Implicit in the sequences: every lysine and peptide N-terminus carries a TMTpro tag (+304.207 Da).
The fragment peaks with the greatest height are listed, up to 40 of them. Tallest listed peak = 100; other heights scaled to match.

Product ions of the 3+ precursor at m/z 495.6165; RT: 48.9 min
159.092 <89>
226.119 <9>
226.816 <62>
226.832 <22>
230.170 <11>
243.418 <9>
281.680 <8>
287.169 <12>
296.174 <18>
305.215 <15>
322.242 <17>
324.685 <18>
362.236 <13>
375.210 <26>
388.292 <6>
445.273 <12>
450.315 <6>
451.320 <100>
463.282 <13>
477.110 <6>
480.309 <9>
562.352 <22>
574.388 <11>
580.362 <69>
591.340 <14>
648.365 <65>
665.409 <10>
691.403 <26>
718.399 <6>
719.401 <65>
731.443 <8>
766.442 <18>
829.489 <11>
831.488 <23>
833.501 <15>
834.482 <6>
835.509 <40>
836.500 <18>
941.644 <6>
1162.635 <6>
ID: GTQGAWEK
Match confidence: very strong, 99%
Alternative assignments: none
PTMs: only the fixed ones; Cleavages seen: 7 of 7; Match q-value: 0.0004; Measured neutral mass: 1483.828 Da; Residues the ladder does not order: none
Peak identities:
159.092 <89> <immonium W>
226.119 <9> <?>
226.816 <62> <?>
226.832 <22> <?>
230.170 <11> <?>
243.418 <9> <?>
281.680 <8> <y2-H2O++>
287.169 <12> <?>
296.174 <18> <?>
305.215 <15> <whole tag>
322.242 <17> <?>
324.685 <18> <?>
362.236 <13> <b1>
375.210 <26> <y3-NH3++>
388.292 <6> <?>
445.273 <12> <b2-H2O>
450.315 <6> <?>
451.320 <100> <y1>
463.282 <13> <b2>
477.110 <6> <?>
480.309 <9> <?>
562.352 <22> <y2-H2O>
574.388 <11> <?>
580.362 <69> <y2>
591.340 <14> <b3>
648.365 <65> <b4>
665.409 <10> <?>
691.403 <26> <a5>
718.399 <6> <?>
719.401 <65> <b5>
731.443 <8> <?>
766.442 <18> <y3>
829.489 <11> <?>
831.488 <23> <?>
833.501 <15> <?>
834.482 <6> <?>
835.509 <40> <?>
836.500 <18> <?>
941.644 <6> <?>
1162.635 <6> <?>

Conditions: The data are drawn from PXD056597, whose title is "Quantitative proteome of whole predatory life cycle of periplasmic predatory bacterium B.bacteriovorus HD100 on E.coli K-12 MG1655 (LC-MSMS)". This sample is of Bdellovibrio bacteriovorus HD100 origin. Sample conditions: strain: HD100 and K-12 MG1655; material: cell pellet; genotype: wild type; medium: Ca/HEPES buffer. Protein digestion was performed with trypsin. Run on Orbitrap Fusion Lumos.